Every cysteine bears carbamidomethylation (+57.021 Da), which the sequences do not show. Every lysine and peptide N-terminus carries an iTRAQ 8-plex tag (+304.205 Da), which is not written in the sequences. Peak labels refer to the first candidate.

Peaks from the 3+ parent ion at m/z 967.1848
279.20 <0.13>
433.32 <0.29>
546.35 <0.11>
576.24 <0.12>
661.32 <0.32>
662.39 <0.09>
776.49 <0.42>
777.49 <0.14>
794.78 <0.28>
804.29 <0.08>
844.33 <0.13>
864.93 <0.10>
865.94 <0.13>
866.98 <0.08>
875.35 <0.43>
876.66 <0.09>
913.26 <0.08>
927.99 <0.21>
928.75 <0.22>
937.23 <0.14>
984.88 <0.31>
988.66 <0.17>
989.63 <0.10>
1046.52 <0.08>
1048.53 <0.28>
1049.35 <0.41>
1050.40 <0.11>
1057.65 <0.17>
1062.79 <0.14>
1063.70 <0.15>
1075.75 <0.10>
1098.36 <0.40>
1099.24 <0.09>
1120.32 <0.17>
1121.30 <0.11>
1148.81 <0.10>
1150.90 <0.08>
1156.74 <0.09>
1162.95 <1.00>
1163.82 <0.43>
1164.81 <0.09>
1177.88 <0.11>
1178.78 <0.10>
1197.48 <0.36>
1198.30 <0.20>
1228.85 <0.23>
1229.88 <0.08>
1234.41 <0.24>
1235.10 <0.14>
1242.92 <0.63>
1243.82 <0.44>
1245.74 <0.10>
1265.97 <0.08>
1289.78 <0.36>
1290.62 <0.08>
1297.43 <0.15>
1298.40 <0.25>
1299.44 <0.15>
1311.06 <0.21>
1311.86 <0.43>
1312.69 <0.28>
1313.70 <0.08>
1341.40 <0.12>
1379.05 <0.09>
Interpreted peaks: 279.20 = y2; 433.32 = b1; 546.35 = b2; 576.24 = y4; 661.32 = b3; 662.39 = b3 iso1; 776.49 = b4; 777.49 = b4 iso1; 794.78 = b12++; 804.29 = y6; 913.26 = y16++; 927.99 = b15++; 984.88 = b16++; 988.66 = b6; 989.63 = b6 iso1; 1048.53 = b17++; 1057.65 = b7-H2O; 1062.79 = y19++; 1075.75 = b7; 1098.36 = b18++; 1120.32 = y20++; 1156.74 = b8-H2O; 1162.95 = b19++; 1177.88 = y21++; 1234.41 = y22++; 1242.92 = b20++; 1245.74 = b9
Proposed peptide: QIDDVLSVASVRPAVLQVECHPY 0.99
PTMs: only the fixed ones
Calculated mass: 2898.5216 Da
Mass error: +3.8 ppm
Explained intensity: 48%
Bond coverage: 15 of 22
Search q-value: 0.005
Neutral mass: 2898.533 Da
Termini: one end was not made by the enzyme

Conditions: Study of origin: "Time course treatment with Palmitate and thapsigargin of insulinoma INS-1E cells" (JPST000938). The sample originates from Rattus rattus. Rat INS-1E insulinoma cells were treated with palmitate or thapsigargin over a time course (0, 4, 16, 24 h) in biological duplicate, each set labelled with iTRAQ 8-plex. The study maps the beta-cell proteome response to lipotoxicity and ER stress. enzyme=trypsin. Instrument: LTQ Orbitrap Velos (fragmentation by CID). Expect fragment mass errors of up to 0.5 m/z.